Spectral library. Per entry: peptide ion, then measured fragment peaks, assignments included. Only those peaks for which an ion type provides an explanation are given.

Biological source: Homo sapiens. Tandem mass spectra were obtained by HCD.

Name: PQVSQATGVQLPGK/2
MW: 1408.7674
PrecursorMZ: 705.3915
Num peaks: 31
129.103 205 y1-H2O
130.087 50 y1-NH3
147.113 158 y1
155.082 20 int(PG)
186.124 34 y2-H2O
187.108 29 y2-NH3
198.124 108 a2
204.135 180 y2
226.119 999 b2
228.135 46 int(QV)
283.176 35 y3-H2O
285.156 23 int(GVQ)
297.155 31 int(QVS-H2O)
297.194 31 a3
301.188 792 y3
308.161 27 b3-NH3
315.168 36 int(QVS)
325.188 312 b3
394.208 32 b4-H2O
412.221 63 b4
414.272 107 y4
540.280 34 b5
698.421 33 y7
751.381 46 b8-H2O
769.388 102 b8
799.469 149 y8
868.457 64 b9
870.507 125 y9
981.531 40 y10-NH3
1085.592 258 y11
1184.658 55 y12
Conf.: 99%

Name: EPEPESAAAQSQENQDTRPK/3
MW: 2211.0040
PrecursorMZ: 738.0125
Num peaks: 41
199.109 248 a2
209.093 551 b2-H2O
216.098 26 int(QS)
217.084 26 int(ES)
227.103 572 b2
244.166 164 y2
296.124 49 int(PES-H2O)
314.135 141 int(PES)
338.135 333 b3-H2O
356.147 58 b3
400.267 60 y3
501.316 340 y4
564.230 147 b5-H2O
601.797 122 y10++
602.298 127 y10++ M+1
616.345 47 y5
619.631 786 y17+++
619.965 999 y17+++ M+1
651.261 43 b6-H2O
657.315 62 y11-NH3++
665.826 178 y11++
701.337 401 y12++
744.401 54 y6
772.376 493 y14++
772.880 543 y14++ M+1
807.390 116 y15-NH3++
815.896 884 y15++
858.448 229 y7
871.416 133 y16-H2O++
871.914 194 y16-NH3++
880.414 337 y16++
920.438 178 y17-NH3++
928.943 843 y17++
984.465 62 y18-H2O++
984.968 132 y18-H2O++ M+1
987.489 149 y8
993.464 71 y18++
1115.540 60 y9
1185.568 45 y10-NH3
1202.585 198 y10
1401.662 106 y12
Conf.: 99%